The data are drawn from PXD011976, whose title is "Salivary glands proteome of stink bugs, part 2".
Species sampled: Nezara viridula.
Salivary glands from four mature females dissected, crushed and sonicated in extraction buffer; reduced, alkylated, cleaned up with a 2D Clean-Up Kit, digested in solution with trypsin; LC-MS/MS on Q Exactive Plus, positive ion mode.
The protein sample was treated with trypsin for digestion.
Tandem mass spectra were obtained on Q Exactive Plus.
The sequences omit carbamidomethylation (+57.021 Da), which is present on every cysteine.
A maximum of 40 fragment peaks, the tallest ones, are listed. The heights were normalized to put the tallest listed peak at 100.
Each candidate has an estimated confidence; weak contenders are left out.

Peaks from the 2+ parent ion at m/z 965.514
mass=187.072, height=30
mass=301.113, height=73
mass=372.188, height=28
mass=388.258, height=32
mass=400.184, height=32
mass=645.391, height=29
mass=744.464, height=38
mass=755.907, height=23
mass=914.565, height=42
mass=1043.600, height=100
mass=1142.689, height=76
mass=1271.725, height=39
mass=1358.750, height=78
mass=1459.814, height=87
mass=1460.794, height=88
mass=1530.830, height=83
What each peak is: 388.258 is y4, 645.391 is y7 +SAV, 744.464 is y8 +V, 914.565 is y10 +AV, 1043.600 is y11 +E, 1142.689 is y12 +V, 1271.725 is y13 +E, 1358.750 is y14 +S, 1459.814 is y15 +T, 1530.830 is y16 +A, 187.072 is b2 +GE, 301.113 is b3 +N, 400.184 is b4 +V, 372.188 is a4
Peptide: GENVATSEVEAVVSAVAGLK 0.99
Modified residues: none
Formula: C82H140N22O31
Calculated monoisotopic mass: 1929.0055 Da
Share of listed intensity explained: 87%
Bond coverage: 12 of 19
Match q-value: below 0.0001
From protein: Very long-chain fatty acid transport protein (NEZAVI_LOCUS2206, A0A9P0H355)
Protein positions: 505-524
Taxon: Nezara viridula
Order not shown by the fragments: G1-E2, A11-V12, S14-V16, A17-K20